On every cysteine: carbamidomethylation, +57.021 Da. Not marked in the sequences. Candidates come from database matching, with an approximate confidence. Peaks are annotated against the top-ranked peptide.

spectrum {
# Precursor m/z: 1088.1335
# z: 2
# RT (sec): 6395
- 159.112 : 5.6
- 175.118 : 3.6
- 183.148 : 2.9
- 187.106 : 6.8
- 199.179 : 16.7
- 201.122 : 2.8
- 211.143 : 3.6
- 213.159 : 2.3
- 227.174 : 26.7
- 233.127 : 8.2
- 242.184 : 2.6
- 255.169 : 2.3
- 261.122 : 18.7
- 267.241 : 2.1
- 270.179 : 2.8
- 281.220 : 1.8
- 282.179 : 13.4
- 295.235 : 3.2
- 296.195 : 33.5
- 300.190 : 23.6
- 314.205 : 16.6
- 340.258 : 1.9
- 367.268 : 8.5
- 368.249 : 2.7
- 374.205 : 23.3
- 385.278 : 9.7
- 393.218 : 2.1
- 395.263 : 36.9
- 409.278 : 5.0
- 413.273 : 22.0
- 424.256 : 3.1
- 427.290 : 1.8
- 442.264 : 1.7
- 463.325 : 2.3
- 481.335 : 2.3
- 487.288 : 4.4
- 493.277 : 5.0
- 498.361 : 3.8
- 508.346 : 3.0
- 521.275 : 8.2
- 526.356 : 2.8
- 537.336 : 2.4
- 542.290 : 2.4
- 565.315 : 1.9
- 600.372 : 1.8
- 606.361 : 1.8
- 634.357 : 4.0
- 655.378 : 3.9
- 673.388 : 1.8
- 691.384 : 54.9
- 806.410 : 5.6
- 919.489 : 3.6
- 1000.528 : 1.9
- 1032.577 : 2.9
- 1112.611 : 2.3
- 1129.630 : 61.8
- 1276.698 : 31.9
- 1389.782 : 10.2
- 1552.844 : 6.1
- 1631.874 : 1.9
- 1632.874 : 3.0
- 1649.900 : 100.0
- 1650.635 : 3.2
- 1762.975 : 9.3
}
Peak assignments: {"175.12": "y1 +R", "393.22": "y3 +FA", "521.28": "y4 +Q", "634.36": "y5 +L", "691.38": "y6 +G", "806.41": "y7 +D", "919.49": "y8 +L", "1032.58": "y9 +L", "1129.63": "y10 +P", "565.32": "y10++", "1276.70": "y11 +F", "1389.78": "y12 +L", "1552.84": "y13 +Y", "1649.90": "y14 +P", "1762.98": "y15 +L", "227.17": "b2 +LI", "314.21": "b3 +S", "413.27": "b4 +V", "526.36": "b5 +L", "1112.61": "y10-NH3", "1631.87": "y14-H2O", "1632.87": "y14-NH3", "296.20": "b3-H2O", "395.26": "b4-H2O", "508.35": "b5-H2O", "199.18": "a2", "385.28": "a4", "498.36": "a5", "159.11": "internal SV-CO", "183.15": "internal LP-CO", "187.11": "internal SV", "201.12": "internal IS", "211.14": "internal LP", "213.16": "internal VL", "233.13": "internal PY-CO", "261.12": "internal PY", "282.18": "internal ISV-H2O", "300.19": "internal ISV", "374.21": "internal LPY", "487.29": "internal LPYL"}
Candidate: LISVLPYLFPLLDGLQFAR, 0.99
PTMs: none
Error: +1.0 ppm
Cleavages seen: 16 of 18
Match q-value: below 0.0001
Order taken from the database: F17-A18

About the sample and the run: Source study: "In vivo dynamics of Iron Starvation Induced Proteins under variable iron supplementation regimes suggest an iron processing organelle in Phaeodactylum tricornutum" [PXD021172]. Origin (species): Phaeodactylum tricornutum. Recorded for this sample: material: cells. Digest: trypsin. The mass spectrometer used for acquisition was Q Exactive Plus.